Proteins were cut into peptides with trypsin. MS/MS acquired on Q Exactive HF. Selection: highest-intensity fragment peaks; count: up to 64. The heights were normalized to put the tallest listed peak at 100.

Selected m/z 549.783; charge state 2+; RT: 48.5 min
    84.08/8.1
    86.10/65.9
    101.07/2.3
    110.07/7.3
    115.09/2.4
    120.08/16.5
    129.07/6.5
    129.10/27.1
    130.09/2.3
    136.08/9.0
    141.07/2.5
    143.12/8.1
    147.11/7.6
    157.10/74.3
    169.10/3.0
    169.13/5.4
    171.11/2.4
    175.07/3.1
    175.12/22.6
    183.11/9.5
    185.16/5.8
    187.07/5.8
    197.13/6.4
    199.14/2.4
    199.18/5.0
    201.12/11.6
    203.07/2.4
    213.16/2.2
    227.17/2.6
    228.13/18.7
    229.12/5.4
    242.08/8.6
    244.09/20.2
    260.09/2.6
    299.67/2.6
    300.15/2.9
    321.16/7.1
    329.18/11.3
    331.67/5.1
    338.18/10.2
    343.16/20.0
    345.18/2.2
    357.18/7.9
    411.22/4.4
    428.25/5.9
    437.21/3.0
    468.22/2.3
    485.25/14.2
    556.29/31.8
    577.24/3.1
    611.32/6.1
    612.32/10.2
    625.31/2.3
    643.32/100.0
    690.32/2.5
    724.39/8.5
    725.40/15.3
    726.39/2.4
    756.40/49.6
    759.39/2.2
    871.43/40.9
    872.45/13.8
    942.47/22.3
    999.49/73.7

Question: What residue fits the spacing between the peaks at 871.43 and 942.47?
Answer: Observed difference: 71.04. Matching residue: alanine (A). Residue mass: 71.04.

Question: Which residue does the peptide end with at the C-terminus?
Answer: Arginine (R)

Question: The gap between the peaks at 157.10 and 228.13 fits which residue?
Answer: For a gap of 71.03, the match is alanine (A), with residue mass 71.04.

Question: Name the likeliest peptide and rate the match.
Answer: {"VGADLSAFYR": "very high, 99%"}

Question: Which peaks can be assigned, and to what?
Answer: 86.10: immonium L/I, 101.07: int GA-CO, 120.08: immonium F, 129.07: int GA, 129.10: a_2, 136.08: immonium Y, 157.10: b_2, 175.12: y_1, 183.11: int LS-H2O, 187.07: int AD, 201.12: int LS, 228.13: b_3, 229.12: int DL, 244.09: int GAD, 300.15: int ADL, 321.16: y_2-NH3, 338.18: y_2, 343.16: b_4, 357.18: int GADL, 468.22: y_3-NH3, 485.25: y_3, 556.29: y_4, 625.31: y_5-H2O, 643.32: y_5, 756.40: y_6, 871.43: y_7, 942.47: y_8, 999.49: y_9